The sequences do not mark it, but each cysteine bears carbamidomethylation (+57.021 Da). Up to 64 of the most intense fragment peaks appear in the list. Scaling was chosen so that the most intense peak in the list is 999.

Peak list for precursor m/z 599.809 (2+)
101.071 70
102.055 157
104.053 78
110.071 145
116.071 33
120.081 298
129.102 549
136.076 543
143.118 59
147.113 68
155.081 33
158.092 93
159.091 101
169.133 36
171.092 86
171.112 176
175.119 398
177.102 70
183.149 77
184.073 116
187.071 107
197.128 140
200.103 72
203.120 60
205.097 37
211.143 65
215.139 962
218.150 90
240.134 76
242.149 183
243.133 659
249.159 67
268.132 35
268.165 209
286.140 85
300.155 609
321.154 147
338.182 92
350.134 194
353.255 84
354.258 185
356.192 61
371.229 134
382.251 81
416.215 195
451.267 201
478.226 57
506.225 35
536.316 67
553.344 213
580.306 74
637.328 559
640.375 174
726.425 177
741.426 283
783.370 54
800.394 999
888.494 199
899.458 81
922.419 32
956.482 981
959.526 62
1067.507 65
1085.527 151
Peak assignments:
m/z 175.119: y1 +R
m/z 338.182: y2 +Y
m/z 451.267: y3 +I
m/z 580.306: y4 +E
m/z 637.328: y5 +G
m/z 800.394: y6 +Y
m/z 899.458: y7 +V
m/z 956.482: y8 +G
m/z 1085.527: y9 +E
m/z 243.133: b2 +LE
m/z 300.155: b3 +G
m/z 158.092: y1-NH3
m/z 321.154: y2-NH3
m/z 783.370: y6-NH3
m/z 1067.507: y9-H2O
m/z 215.139: a2
m/z 187.071: int(EG)
m/z 286.140: int(EGV)
m/z 350.134: int(YGE)
m/z 102.055: imm. E
m/z 136.076: imm. Y
Peptide call: LEGVYGEIYR
Assignment confidence: very strong
Elemental formula: C55H83N13O17 | Calculated monoisotopic mass: 1197.6030 Da | Matched intensity: 59% | Bonds covered: 9 of 9 | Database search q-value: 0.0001 | From protein: Sterol 24-C-methyltransferase erg-4 (erg-4, Q9P3R1) | Neutral mass: 1197.603 Da

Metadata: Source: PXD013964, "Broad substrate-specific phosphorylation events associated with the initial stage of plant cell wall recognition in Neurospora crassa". The sample originates from Neurospora crassa. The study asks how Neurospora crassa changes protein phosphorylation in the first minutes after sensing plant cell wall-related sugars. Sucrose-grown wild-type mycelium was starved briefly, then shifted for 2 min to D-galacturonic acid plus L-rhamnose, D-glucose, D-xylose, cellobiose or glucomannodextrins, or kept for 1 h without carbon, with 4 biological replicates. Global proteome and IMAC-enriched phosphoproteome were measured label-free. Sample conditions: strain: FGSC 2489; genotype: wild type; medium: Vogel's salts, pre-grown on 2% sucrose; treatment: glucomannodextrins; dose: 2 mM; time: 2 minute. The protease here was trypsin. Spectra were acquired on Q Exactive.